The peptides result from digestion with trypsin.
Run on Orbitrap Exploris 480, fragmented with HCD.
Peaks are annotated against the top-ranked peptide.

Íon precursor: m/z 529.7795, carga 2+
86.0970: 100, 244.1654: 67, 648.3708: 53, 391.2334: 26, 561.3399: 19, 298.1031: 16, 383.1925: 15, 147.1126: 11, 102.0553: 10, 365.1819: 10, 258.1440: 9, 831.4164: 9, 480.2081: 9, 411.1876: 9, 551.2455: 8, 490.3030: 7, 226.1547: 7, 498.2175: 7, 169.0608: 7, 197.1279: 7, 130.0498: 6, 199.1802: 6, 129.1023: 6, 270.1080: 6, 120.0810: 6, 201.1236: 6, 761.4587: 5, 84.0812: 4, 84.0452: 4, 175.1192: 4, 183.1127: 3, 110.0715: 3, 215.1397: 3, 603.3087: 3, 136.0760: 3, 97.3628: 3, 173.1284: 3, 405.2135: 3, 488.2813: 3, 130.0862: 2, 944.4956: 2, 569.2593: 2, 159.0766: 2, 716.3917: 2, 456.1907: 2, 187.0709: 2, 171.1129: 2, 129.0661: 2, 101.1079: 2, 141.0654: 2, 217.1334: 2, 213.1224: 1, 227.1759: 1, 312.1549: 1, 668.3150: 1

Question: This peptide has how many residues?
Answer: It contains 10 residues.

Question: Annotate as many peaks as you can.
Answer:
y1: 147.1126
y2: 244.1654
y3: 391.2334
y4: 490.3030
y5: 561.3399
y6: 648.3708
y7: 761.4587
b2: 169.0608
b3: 298.1031
b4: 411.1876
b5: 498.2175
b6: 569.2593
y1-H2O: 129.1023
y1-NH3: 130.0862
y2-H2O: 226.1547
b5-H2O: 480.2081
b6-H2O: 551.2455
a1: 84.0452
a2: 141.0654
a3: 270.1080
a4: 383.1925
SA internal: 159.0766
AV internal: 171.1129
IS-CO internal: 173.1284
IS-H2O internal: 183.1127
GE internal: 187.0709
IS internal: 201.1236
SAV internal: 258.1440
SAVF internal: 405.2135
immonium K-NH3: 84.0812
immonium L/I: 86.0970
immonium K: 101.1079
immonium E: 102.0553
immonium F: 120.0810

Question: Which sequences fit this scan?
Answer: [Gln->pyro-Glu]-QGEISAVFPK
Conf.: 0.99